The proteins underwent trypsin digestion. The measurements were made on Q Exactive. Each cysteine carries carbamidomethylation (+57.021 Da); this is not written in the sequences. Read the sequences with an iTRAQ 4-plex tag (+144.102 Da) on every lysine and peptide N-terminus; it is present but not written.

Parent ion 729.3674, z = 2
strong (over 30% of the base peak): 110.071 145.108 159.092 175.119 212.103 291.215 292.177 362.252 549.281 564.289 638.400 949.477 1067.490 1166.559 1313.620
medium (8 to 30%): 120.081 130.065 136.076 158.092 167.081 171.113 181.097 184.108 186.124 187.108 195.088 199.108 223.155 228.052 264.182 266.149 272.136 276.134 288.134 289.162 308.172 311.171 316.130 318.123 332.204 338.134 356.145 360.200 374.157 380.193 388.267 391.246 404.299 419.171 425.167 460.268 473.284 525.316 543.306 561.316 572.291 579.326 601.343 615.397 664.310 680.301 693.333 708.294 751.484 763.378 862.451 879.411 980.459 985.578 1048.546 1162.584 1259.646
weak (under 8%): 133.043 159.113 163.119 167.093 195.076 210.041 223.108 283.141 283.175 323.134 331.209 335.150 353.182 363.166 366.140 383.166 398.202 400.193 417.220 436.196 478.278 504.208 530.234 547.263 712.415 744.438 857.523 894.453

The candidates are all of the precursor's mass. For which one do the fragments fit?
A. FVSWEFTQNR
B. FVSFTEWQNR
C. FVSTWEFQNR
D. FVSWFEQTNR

Option C.

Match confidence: 99%
Annotated peaks:
F immonium 120.081
tag ion 145.108
y1-17 158.092
W immonium 159.092
y1 175.119
a1 264.182
y2-17 272.136
y2 289.162
b1 292.177
b2 391.246
y3-17 400.193
y3 417.220
b3-18 460.268
b3 478.278
internal-STWE 504.208
y4-17 547.263
b4-18 561.316
y4 564.289
b4 579.326
y5 693.333
y6 879.411
b6 894.453
y7 980.459
y8 1067.490
y9 1166.559